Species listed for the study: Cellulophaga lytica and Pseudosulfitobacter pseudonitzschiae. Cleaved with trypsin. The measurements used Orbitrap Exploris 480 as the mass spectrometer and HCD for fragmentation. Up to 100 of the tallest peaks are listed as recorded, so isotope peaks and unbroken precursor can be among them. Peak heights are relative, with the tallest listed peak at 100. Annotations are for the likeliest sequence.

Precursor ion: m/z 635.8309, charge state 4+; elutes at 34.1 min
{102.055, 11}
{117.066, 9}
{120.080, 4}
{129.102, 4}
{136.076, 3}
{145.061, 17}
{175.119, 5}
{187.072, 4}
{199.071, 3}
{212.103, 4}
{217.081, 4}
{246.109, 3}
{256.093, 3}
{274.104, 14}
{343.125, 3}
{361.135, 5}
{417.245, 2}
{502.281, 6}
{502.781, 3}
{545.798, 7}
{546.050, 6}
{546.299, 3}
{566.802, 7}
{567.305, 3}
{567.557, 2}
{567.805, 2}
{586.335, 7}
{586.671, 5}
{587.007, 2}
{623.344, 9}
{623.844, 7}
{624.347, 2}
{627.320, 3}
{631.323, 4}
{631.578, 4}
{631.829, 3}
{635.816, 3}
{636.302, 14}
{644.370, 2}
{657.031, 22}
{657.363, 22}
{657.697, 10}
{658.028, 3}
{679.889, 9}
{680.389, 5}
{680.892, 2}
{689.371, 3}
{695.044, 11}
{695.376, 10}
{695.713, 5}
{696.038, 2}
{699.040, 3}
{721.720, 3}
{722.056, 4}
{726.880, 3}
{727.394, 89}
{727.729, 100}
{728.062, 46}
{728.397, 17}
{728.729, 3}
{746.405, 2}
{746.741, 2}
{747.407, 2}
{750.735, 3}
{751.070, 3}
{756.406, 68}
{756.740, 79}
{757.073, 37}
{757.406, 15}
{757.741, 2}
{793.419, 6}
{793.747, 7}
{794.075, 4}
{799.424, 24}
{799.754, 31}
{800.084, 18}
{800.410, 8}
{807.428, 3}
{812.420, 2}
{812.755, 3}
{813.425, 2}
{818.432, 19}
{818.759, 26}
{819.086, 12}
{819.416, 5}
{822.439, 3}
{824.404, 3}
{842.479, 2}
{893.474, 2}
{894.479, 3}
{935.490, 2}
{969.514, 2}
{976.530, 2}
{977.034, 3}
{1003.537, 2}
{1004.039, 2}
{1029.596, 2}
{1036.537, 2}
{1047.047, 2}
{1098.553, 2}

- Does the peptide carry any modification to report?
  No modification to report.

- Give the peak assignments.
  y1 +R = 175.119, y3 +IE = 417.245, y8^2 = 502.281, y9^2 +E = 566.802, y10^2 +I = 623.344, y11^2 +L = 679.889, y14^3 +REL = 586.335, y16^3 +PD = 657.031, y17^3 +N = 695.044, y18^3 +P = 727.394, y19^3 +S = 756.406, y19^4 = 567.557, y20^3 +E = 799.424, y21^3 +G = 818.432, b2 +SG = 145.061, b3 +E = 274.104, b4 +S = 361.135, y16-NH3^2 = 976.530, b3-H2O = 256.093, b4-H2O = 343.125, a2 = 117.066, a3 = 246.109, p-H2O^4 = 631.323, p-NH3^4 = 631.578, int(GE) = 187.072, int(ES-H2O) = 199.071, int(PN) = 212.103, int(ES) = 217.081, E immonium = 102.055, y8^2 13C = 502.781, y9^2 13C = 567.305, y19^4 13C = 567.805, y14^3 13C = 586.671, y14^3 13C2 = 587.007, y10^2 13C = 623.844, y10^2 13C2 = 624.347, p-NH3^4 13C = 631.829, y16^3 13C = 657.363, y16^3 13C2 = 657.697, y16^3 13C3 = 658.028, y11^2 13C = 680.389, y11^2 13C2 = 680.892, y17^3 13C = 695.376, y17^3 13C2 = 695.713, y18^3 13C = 727.729, y18^3 13C2 = 728.062, y18^3 13C3 = 728.397, y19^3 13C = 756.740, y19^3 13C2 = 757.073, y19^3 13C3 = 757.406, y20^3 13C = 799.754, y20^3 13C2 = 800.084, y21^3 13C = 818.759, y16-NH3^2 13C = 977.034

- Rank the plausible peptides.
  SGESPNPDRELLIESLRTEIER
Confidence in the match: secure